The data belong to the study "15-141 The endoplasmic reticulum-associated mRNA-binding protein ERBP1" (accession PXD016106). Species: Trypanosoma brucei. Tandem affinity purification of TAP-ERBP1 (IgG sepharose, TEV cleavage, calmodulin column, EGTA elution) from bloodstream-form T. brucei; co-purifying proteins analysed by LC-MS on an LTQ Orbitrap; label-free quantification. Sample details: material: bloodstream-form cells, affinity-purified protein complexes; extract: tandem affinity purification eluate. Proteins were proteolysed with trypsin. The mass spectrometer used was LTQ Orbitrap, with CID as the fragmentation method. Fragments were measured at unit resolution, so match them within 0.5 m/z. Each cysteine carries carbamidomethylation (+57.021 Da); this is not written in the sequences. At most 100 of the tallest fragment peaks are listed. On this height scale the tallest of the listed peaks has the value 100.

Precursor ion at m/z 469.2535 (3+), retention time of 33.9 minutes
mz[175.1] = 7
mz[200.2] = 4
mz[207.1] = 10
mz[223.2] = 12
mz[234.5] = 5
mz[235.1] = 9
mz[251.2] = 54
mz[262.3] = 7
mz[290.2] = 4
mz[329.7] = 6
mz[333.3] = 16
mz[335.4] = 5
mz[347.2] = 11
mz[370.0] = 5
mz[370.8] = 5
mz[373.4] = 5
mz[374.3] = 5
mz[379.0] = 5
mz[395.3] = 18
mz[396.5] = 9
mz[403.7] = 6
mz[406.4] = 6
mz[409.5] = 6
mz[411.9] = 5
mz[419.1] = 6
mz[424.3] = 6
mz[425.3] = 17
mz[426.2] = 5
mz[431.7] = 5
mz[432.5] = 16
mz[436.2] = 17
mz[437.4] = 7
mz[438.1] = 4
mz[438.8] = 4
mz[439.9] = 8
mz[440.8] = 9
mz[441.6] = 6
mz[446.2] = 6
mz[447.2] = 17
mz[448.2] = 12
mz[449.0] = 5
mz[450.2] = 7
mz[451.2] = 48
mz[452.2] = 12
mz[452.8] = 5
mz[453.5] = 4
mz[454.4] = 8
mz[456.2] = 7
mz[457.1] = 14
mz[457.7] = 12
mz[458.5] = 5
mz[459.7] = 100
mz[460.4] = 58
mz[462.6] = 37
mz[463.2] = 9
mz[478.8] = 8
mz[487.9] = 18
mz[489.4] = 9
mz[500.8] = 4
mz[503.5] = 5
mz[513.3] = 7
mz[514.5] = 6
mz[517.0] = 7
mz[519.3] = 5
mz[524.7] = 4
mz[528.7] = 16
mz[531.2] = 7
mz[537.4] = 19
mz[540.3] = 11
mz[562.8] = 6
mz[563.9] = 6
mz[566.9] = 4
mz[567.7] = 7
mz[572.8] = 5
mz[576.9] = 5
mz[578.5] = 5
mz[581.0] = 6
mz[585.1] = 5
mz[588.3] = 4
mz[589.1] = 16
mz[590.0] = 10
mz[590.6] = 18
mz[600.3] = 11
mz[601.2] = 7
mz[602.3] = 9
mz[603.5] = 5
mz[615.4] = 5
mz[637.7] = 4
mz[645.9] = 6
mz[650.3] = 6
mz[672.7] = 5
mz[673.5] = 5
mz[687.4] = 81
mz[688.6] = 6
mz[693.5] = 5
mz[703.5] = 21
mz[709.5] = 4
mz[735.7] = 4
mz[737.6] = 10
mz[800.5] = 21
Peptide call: KASALEINM(ox)VASR
Conf.: almost certain
Competing matches: n/a
PTMs: oxidation on M9; Molecular formula: C58H104N18O20S; Theoretical neutral mass: 1404.7395 Da; Precursor error: -0.6 ppm; Matched intensity: 10%; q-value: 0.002; Source protein: T-complex protein 1, zeta subunit, putative (Tb11.02.0750, Q386I7); Species: Trypanosoma brucei; Order not shown by the fragments: K1-A2, S3-E6, N8-M9
Peak assignments: 175.1 (y1), 262.3 (y2), 333.3 (y3), 432.5 (y4), 347.2 (y6^2), 200.2 (b2), 600.3 (b6), 487.9 (b9^2), 537.4 (b10^2), 478.8 (b9-H2O^2)